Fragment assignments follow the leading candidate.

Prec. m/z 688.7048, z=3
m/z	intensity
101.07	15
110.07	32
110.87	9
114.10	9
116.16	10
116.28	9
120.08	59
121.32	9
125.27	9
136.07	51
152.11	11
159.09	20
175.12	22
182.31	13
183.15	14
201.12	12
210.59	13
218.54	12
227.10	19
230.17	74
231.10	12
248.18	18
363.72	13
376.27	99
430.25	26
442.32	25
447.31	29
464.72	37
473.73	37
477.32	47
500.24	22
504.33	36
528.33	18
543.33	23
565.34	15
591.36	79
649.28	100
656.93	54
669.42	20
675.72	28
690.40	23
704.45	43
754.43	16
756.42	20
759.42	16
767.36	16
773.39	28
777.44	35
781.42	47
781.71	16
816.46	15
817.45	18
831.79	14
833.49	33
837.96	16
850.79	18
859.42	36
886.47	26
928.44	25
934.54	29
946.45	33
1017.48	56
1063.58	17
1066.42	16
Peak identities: 230.17: cleaved tag, 376.27: y1, 477.32: y2, 591.36: y3, 649.28: b4, 704.45: y4, 816.46: y5-17, 833.49: y5, 859.42: b6, 928.44: b7-18, 934.54: y6, 946.45: b7, 1017.48: b8
Likeliest peptide: (tmt)-DC(cam)SGPLSALTELNTK(tmt)
Confidence in the match: 99%
Other candidates: none
Calculated monoisotopic mass: 2063.0975 Da; Error: -2.4 ppm; Share of listed intensity explained: 38%; Bonds covered: 10 of 14; Species: Felis catus; Precursor neutral mass: 2063.093 Da

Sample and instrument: Source species: Felis catus. Conditions of this sample: material: kidney cortex. Protease: trypsin. MS instrument: Orbitrap Fusion Lumos.